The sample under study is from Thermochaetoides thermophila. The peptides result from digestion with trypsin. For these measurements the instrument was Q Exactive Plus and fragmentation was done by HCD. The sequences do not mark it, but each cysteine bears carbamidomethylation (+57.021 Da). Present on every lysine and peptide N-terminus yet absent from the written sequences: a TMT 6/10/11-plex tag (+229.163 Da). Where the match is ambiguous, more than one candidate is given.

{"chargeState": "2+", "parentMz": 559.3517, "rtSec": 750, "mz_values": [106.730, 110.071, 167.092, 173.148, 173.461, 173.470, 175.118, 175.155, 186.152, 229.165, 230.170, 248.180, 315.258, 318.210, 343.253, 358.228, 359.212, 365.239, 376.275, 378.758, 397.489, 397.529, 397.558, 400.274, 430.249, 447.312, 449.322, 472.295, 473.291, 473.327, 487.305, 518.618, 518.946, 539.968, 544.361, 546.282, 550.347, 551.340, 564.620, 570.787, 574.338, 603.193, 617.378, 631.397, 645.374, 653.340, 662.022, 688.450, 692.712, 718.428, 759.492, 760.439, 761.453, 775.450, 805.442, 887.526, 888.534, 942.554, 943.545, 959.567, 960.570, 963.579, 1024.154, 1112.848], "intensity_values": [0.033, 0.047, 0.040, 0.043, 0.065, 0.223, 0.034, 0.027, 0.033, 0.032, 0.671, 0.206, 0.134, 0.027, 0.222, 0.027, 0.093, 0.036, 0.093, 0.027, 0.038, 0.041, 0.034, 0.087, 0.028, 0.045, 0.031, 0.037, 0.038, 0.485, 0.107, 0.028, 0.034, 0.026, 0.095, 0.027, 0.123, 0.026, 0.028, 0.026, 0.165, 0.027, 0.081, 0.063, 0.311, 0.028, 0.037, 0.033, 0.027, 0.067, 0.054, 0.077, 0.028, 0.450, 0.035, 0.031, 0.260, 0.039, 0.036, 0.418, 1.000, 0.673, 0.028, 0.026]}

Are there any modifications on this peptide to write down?
No, none to report.

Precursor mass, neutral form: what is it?
Neutral mass: 1116.689 Da; formula: (m/z − 1.00728) × 2.

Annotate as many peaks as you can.
376.275 y1 +K
473.327 y2 +P
544.361 y3 +A
631.397 y4 +S
718.428 y5 +S
775.450 y6 +G
343.253 b1 +L
400.274 b2 +G
487.305 b3 +S
574.338 b4 +S
645.374 b5 +A
315.258 a1
617.378 a5
550.347 prec-H2O 2+
230.170 intact tag

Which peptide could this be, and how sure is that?
LGSSAPK
Probability correct: 0.99

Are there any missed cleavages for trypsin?
No site was missed.

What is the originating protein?
UDP-N-acetylglucosamine diphosphorylase (CTHT_0058610, G0SCW5, Chaetomium thermophilum), residues 124 to 130.

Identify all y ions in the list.
y1, y2, y3, y4, y5 and y6.

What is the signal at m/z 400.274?
The ion observed at m/z 400.274 is b2. It represents the first 2 residues (LG), charge 1+.